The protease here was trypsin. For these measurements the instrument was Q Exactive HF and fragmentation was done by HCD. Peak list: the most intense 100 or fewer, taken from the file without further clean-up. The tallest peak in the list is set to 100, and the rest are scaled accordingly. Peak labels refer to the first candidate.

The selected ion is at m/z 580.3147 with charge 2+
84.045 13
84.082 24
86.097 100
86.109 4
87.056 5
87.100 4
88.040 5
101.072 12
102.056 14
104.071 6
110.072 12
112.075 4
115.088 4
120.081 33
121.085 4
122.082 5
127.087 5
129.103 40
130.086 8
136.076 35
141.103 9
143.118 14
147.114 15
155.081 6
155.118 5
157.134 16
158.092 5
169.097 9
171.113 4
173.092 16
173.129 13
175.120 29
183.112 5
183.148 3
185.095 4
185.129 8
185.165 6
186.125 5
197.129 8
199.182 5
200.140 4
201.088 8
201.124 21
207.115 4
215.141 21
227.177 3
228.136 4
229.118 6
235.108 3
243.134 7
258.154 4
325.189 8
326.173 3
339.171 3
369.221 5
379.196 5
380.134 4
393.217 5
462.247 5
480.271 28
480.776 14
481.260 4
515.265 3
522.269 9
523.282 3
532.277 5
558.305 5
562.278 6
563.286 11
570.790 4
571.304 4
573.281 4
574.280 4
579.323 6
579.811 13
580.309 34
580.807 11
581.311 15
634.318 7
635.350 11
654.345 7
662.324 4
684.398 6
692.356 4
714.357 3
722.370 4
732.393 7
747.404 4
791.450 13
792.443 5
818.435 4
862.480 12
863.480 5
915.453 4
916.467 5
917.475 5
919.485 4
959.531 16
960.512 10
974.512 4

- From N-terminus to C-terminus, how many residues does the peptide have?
  Length: 10 residues.

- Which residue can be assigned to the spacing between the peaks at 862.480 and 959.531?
  The residue matching the gap of 97.051 is proline (P), residue mass 97.053.

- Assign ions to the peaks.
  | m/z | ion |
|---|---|
| 84.045 | imm E-H2O |
| 86.097 | imm L/I |
| 87.100 | imm L/I 13C |
| 102.056 | imm E |
| 120.081 | imm F |
| 121.085 | imm F 13C |
| 158.092 | y1-NH3 |
| 173.092 | a2 |
| 175.120 | y1 |
| 201.088 | b2 |
| 325.189 | int(PAK[+27.9949]) |
| 480.271 | y8(2+) |
| 480.776 | y8(2+) 13C |
| 522.269 | y4 |
| 571.304 | precursor-H2O(2+) |
| 580.309 | precursor(2+) |
| 580.807 | precursor(2+) 13C |
| 581.311 | precursor(2+) 13C2 |
| 635.350 | y5 |
| 791.450 | y6 |
| 862.480 | y7 |
| 863.480 | y7 13C |
| 959.531 | y8 |

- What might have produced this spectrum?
  AEPAK[+27.9949]IEAFR
Est. probability: 90%
Competing matches: n/a